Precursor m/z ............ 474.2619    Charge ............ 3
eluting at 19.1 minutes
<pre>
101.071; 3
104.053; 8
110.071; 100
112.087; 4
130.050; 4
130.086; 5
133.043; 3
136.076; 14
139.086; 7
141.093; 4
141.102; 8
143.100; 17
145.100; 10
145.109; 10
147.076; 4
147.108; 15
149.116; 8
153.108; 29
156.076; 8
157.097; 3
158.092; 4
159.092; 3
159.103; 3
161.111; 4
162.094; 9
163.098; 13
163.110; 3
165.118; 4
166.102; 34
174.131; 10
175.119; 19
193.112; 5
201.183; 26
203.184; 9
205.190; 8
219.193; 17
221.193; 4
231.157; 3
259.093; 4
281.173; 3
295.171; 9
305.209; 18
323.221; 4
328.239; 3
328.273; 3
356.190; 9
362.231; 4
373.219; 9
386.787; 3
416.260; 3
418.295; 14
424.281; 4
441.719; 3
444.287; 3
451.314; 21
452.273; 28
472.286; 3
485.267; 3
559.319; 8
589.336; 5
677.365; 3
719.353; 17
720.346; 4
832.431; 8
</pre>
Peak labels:
* 175.119 = y1 +R
* 373.219 = y3 +PT
* 472.286 = y4 +V
* 559.319 = y5 +S
* 719.353 = y6 +C(cam)
* 832.431 = y7 +L
* 452.273 = b1 +(itraq8)-F
* 589.336 = b2 +H
* 295.171 = b2(2+)
* 158.092 = y1-17
* 356.190 = y3-17
* 424.281 = a1
* 110.071 = immonium H
* 112.087 = immonium R-17
* 133.043 = immonium C(cam)
Top candidate: (itraq8)-FHLC(cam)SVPTR [90%]
PTMs: an iTRAQ 8-plex tag on the N-terminus and carbamidomethylation on C4
Molecular formula: C56[13C]7H101N18[15N]O16S
Calculated mass: 1419.7600 Da
Share of listed intensity explained: 36%
Backbone bonds with an ion: 7 of 8
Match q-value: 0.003
Observed mass: 1419.764 Da
Order taken from the database: P7-T8

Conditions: Proteolytic enzyme: trypsin. Source instrument: Q Exactive.